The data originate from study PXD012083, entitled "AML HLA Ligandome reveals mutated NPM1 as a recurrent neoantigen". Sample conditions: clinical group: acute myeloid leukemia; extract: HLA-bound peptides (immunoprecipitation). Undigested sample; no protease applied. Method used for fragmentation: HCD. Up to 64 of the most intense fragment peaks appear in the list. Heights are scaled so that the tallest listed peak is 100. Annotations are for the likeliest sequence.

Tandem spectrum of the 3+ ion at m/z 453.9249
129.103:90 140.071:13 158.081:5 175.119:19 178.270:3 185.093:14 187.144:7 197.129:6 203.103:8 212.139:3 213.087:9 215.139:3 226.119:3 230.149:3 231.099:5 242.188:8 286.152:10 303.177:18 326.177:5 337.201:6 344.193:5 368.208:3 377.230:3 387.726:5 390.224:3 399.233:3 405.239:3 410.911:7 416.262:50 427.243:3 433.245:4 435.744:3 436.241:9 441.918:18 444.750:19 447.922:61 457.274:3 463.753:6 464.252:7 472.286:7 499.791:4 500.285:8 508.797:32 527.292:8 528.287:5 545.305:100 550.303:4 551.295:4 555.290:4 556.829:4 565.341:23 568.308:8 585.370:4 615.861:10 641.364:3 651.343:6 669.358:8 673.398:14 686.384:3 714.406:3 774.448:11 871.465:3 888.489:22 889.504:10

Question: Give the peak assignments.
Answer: y4 545.305; parent-H2O^3+ 447.922; y3 416.262; y8^2+ 508.797; y9^2+ 565.341; y7 888.489; y1 175.119; y7^2+ 444.750; y2 303.177; y5 673.398; y6 774.448; y2-NH3 286.152; y10^2+ 615.861; y7-NH3^2+ 436.241; b2-H2O 213.087; b5-H2O 568.308; y8-NH3^2+ 500.285; y4-H2O 527.292; a2 203.103; internal LK 242.188; b6-H2O 669.358; internal TL-CO 187.144; b4 472.286; y10^3+ 410.911; b8-NH3^2+ 464.252; y5^2+ 337.201; b8-H2O^2+ 463.753; internal TL-H2O 197.129; b2 231.099; b6^2+ 344.193; y6^2+ 387.726; b3-H2O 326.177; y4-NH3 528.287; y8-H2O^2+ 499.791; y9-NH3^2+ 556.829; y7-NH3 871.465; y7-H2O^2+ 435.744; y3-NH3 399.233; internal TK 230.149; internal TL 215.139; internal TLKN 457.274; internal TK-H2O 212.139; y9^3+ 377.230

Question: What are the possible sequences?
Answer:
1) ETLKNTKEIQR: 0.99